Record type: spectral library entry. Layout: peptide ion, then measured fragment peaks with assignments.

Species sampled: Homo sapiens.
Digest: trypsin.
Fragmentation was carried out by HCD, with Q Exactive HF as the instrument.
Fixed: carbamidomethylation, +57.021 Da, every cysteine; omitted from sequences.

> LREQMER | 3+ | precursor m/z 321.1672
127.09 3 b2-NH3++
129.10 28
130.09 7
132.08 5
136.08 7
147.11 11
149.02 100
157.11 7 y1-H2O
157.13 4
158.09 7 y1-NH3
159.09 9
160.04 6
164.12 3
166.06 14
167.03 6
167.08 4
169.13 10
170.06 27
175.12 40 y1
197.13 5
209.14 4
220.11 8
225.10 3
226.12 4
232.14 4
237.14 12
240.13 4
244.17 4
253.14 3
253.17 20 b2-NH3
258.15 4
259.15 4
262.06 5
269.13 6
270.19 7 b2
283.16 4
286.15 16 y2-H2O
287.13 4 y2-NH3
289.16 5
304.16 29 y2
326.21 4
353.22 3
367.18 10
369.23 4
371.23 4 a3
398.18 4
407.19 9
407.68 5
416.19 11 y6-NH3++
416.26 11
423.73 11
424.71 10 y6++
426.22 8
435.20 15 y3
452.22 3
466.24 4
527.29 10 b4
531.31 7
535.30 8
546.23 6 y4-NH3
553.31 5
630.38 5
641.31 5 b5-NH3
657.27 9
Confidence: 99%

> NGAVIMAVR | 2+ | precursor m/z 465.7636
120.08 8
127.05 9
129.10 6
136.08 8
143.12 7 int. AV-CO
144.08 14 a2
147.11 5
156.08 4
158.09 8 y1-NH3
168.08 9
169.13 4
171.11 7 int. AV
172.07 52 b2
173.13 13
173.53 4
175.12 35 y1
178.05 6
184.07 13
185.16 9 int. VI-CO
187.14 6
201.12 8
210.02 9
213.16 9 int. VI
215.11 15 a3
215.14 6
217.14 6 int. IM-CO
224.60 6
225.10 8 b3-H2O
226.08 22 b3-NH3
228.13 6 int. GAV
237.13 7
243.11 66 b3
244.17 7
245.13 7 int. IM
257.16 6 y2-NH3
285.13 4
297.16 7
302.11 14
302.15 5
303.11 5
316.17 5 int. IMA
325.15 5 b4-NH3
328.20 11 y3-NH3
331.14 23
342.18 8 b4
345.22 16 y3
389.13 15
413.13 6
415.24 4 int. AVIM
440.27 8
442.75 4
459.24 8 y4-NH3
476.27 62 y4
519.29 11
589.35 100 y5
618.35 8
676.41 6
688.42 87 y6
731.44 16
759.45 25 y7
791.44 5
816.47 12 y8
826.45 19
827.47 6
Confidence: 99%

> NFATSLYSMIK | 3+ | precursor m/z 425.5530
120.08 28 F immonium
129.10 17 y1-H2O
130.07 6
130.09 14 y1-NH3
136.08 100 Y immonium
136.09 4
143.08 6
147.11 26 y1
152.08 14
166.09 4
171.08 6
173.09 6 int. AT
173.13 6 int. SL-CO
175.12 5
175.13 4
178.05 5
180.08 7
184.07 4
191.09 11 int. SM-CO
199.18 6
201.12 4 int. SL
210.03 5
211.18 6
212.02 6
217.10 5
217.14 8
219.08 16 int. SM
219.11 4 int. FA
223.16 5
227.18 16
229.10 4
233.09 6 int. YS-H2O
234.12 31 a2
242.11 5
242.19 4 y2-H2O
245.09 6 b2-NH3
251.10 8 int. YS
258.21 4
260.20 30 y2
262.12 31 b2
274.12 8
295.10 14
299.10 4
302.15 4
316.13 4 b3-NH3
326.24 5
333.16 23 b3
354.20 18
364.13 18
382.14 9
391.24 12 y3
399.17 5
404.23 4
408.19 7
416.19 5 b4-H2O
468.19 5
469.17 4
478.27 41 y4
480.27 4
485.22 7
486.21 4
503.22 7 b5-H2O
641.33 26 y5
841.44 4 y7
Confidence: 99%

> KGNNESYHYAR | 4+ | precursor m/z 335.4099
120.08 7
126.06 8
129.10 72
130.05 7
130.09 19
136.08 56 Y immonium
147.11 21
149.02 26
152.06 9
155.08 6
158.09 13 y1-NH3
166.06 9
167.08 7
168.11 7 b2-H2O
169.10 5 b2-NH3
173.09 6
175.12 47 y1
186.12 16 b2
195.08 5
207.11 9
209.59 9
218.10 17
223.11 30
224.79 6
228.11 7
229.13 7 y2-NH3
232.14 10
241.08 6
244.17 5
246.16 35 y2
249.65 5
255.15 13
258.94 11
267.11 8
273.13 18 int. YH-CO
273.64 93 y4++
275.62 10
282.16 5 b3-H2O
283.14 10 b3-NH3
284.10 9
300.17 12 b3
301.13 26 int. YH
303.15 5
328.68 6
329.19 6
337.66 7
346.66 6 y5-NH3++
347.17 6
352.16 12
355.17 31 y5++
365.11 7
370.15 7
380.16 8
392.19 7 y3-NH3
397.18 24
398.69 12 y6++
401.23 5
404.74 8
409.22 100 y3
414.21 9 b4
454.21 5 y7-H2O++
542.21 9
546.28 52 y4
691.40 8
Confidence: 99%

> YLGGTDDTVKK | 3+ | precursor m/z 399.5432
120.08 30
127.02 8
129.10 50 y1-H2O
130.09 28 y1-NH3
132.08 6
136.08 100 Y immonium
141.07 8
144.05 7
147.11 32 y1
155.08 6
158.09 6
159.09 14
160.04 9
166.06 7
167.08 8
169.06 5
170.06 14
175.12 31
178.05 7
185.09 6
185.16 16
186.09 6
187.05 21
199.07 12
200.14 8
201.12 6
210.02 6
217.08 6
223.15 7
226.16 5
233.66 8
237.13 10
244.16 6
249.16 38 a2
251.15 6
262.06 6
263.06 7
272.17 7
275.21 9 y2
306.69 16
322.19 14
331.20 6
341.27 11
345.22 7
369.26 60
382.21 24
414.21 6
423.22 6 y8-H2O++
428.25 11
436.75 10
441.22 6
485.25 12
515.33 14
522.32 7
590.35 8 y5
612.38 21
630.30 13
633.33 7
650.40 8
665.31 6
685.38 6
705.38 16 y6
775.43 5
920.46 6 y9
Confidence: 99%

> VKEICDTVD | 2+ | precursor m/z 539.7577
129.10 100
130.09 13
133.04 24 C(cam) immonium
134.05 52 y1
136.08 43
147.11 10
173.13 22
178.05 15
209.14 11
210.03 18
211.01 28
216.73 10
225.57 14
228.17 26 b2
230.08 13
233.11 27 y2
272.17 11
276.06 28
286.14 13
357.21 22 b3
359.10 29 int. CDT-H2O
365.61 10
377.11 21 int. CDT
399.23 25
401.20 10
601.22 14
622.13 11
625.41 13
630.33 14 b5
678.31 11
715.30 15
721.46 26
729.33 16
733.32 18
745.36 29 b6
747.34 14
802.39 12
828.39 47 b7-H2O
829.38 18 b7-NH3
846.40 58 b7
847.41 27
Confidence: 98%